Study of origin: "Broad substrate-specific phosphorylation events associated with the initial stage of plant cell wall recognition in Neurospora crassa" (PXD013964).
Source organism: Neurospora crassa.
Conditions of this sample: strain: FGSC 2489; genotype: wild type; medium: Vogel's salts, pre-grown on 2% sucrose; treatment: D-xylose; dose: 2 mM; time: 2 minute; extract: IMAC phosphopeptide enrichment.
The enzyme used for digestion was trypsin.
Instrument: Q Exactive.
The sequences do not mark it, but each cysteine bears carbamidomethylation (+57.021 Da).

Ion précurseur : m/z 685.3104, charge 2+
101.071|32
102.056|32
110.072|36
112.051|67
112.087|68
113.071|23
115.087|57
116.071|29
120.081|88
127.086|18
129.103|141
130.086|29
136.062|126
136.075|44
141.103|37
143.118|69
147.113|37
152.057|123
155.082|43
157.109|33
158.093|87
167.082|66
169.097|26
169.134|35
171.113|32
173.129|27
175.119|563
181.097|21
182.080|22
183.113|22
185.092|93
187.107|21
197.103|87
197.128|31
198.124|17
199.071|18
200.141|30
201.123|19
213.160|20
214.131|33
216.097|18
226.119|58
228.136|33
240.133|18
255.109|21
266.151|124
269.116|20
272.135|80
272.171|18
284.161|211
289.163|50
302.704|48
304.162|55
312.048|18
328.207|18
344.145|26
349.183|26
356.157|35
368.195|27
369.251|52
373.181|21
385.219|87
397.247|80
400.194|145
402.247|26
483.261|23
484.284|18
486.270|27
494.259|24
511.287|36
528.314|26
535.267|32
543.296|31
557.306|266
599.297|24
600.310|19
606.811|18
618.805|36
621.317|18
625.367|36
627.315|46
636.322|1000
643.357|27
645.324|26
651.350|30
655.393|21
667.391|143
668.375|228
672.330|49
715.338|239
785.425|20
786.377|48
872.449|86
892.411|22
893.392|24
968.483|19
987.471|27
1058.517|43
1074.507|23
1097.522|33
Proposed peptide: GRADSLDALS(ph)ER (prob. 99%)
Modifications: phosphorylation on S10 | Chemical formula: C51H89N18O24P | Intensity explained: 47% | Backbone bonds with an ion: 7 of 11 | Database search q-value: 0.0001 | Source protein: Ribosome quality control complex subunit 2 (NCU09191, Q1K6E8) | Position in protein: 710-721 | Taxon: Neurospora crassa | Residues whose order the peaks leave open: G1-R2, A3-D4, S5-L6, L9-S10
Peak identities: 636.322 [precursor-H3PO4 2+]; 175.119 [y1]; 557.306 [y5-H3PO4]; 715.338 [b7]; 400.194 [b4]; 197.103 [b2-NH3]; 158.093 [y1-NH3]; 872.449 [y8-H3PO4]; 112.087 [imm. R-NH3]; 304.162 [y2]; 672.330 [y6-H3PO4]; 786.377 [b8]; 1058.517 [y10-H3PO4]; 1097.522 [b11-H3PO4]; 157.109 [y1-H2O]; 214.131 [b2]; 102.056 [imm. E]; 173.129 [internal-SL-CO]; 486.270 [y4-H3PO4]; 987.471 [y9-H3PO4]; 183.113 [internal-SL-H2O]; 373.181 [y3-H3PO4]; 968.483 [b10-H3PO4]; 600.310 [b6]; 201.123 [internal-SL]